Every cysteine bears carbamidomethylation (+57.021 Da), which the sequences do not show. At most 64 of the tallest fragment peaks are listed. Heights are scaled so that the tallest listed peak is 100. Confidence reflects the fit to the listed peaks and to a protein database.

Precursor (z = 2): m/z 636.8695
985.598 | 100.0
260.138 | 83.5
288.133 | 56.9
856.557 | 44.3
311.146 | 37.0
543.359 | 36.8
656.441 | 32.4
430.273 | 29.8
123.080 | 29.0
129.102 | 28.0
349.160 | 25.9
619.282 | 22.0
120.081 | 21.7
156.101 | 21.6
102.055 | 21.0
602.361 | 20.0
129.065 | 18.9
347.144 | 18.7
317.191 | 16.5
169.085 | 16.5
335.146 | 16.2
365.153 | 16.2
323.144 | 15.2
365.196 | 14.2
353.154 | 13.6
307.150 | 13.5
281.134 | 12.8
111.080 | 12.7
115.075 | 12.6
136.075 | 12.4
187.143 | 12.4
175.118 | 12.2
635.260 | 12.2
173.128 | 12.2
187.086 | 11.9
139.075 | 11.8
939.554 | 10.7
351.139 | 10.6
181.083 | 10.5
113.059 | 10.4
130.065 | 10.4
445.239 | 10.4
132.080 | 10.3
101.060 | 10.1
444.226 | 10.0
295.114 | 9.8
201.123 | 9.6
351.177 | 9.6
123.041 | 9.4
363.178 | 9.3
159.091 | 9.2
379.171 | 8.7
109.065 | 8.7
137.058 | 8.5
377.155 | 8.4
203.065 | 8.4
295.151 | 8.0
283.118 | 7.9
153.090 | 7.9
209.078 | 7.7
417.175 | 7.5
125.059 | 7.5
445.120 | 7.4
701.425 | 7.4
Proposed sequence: TWEK(+72.02)LLLAAR (moderate)
Observed mass: 1271.724 Da
Assigned peaks:
  102.06 imm. E
  159.09 imm. W
  175.12 y1+
  260.14 a2+
  288.13 b2+
  317.19 y3+
  417.18 b3+
  430.27 y4+
  543.36 y5+
  656.44 y6+
  856.56 y7+
  985.60 y8+

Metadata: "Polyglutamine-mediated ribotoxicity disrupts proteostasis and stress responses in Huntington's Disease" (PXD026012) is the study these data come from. The study's record names Homo sapiens and Mus musculus. Sample details: method: HCD, Orbitrap MS/MS peak list (MaxQuant). Digestion of the proteins employed trypsin. Note that fragments of known charge are reported as if singly charged.